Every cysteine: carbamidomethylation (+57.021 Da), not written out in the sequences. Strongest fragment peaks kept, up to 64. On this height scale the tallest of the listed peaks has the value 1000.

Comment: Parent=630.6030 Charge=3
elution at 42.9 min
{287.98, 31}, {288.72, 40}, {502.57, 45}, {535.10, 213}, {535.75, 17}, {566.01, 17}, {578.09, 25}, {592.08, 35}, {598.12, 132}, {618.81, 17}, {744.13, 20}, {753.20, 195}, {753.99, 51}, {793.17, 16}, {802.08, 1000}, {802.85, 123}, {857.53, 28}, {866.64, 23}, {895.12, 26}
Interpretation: TGEPDEEEGTFRSS[Phospho]IR (35%); TGEPDEEEGTFRS[Phospho]SIR (35%); TGEPDEEEGT[Phospho]FRSSIR (15%)
Taxon: Mus musculus
Peaks accounted for for the first candidate:
{287.98, 31} ?, {288.72, 40} ?, {502.57, 45} ?, {535.10, 213} y13+++, {535.75, 17} ?, {566.01, 17} ?, {578.09, 25} y14+++, {592.08, 35} ?, {598.12, 132} precursor-H3PO4+++, {618.81, 17} ?, {744.13, 20} ?, {753.20, 195} ?, {753.99, 51} ?, {793.17, 16} ?, {802.08, 1000} y13++ or b14++, {802.85, 123} ?, {857.53, 28} y14-H2O++, {866.64, 23} y14++, {895.12, 26} y15++

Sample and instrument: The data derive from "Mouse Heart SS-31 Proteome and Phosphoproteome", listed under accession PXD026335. The sample was taken from Mus musculus. Conditions of this sample: material: heart; extract: phosphopeptide enrichment (Fe-IMAC); method: LTQ Orbitrap Velos, CID ion trap MS/MS. The protease here was trypsin. Precursor fragmentation: CID. Expect fragment mass errors of up to 0.5 m/z.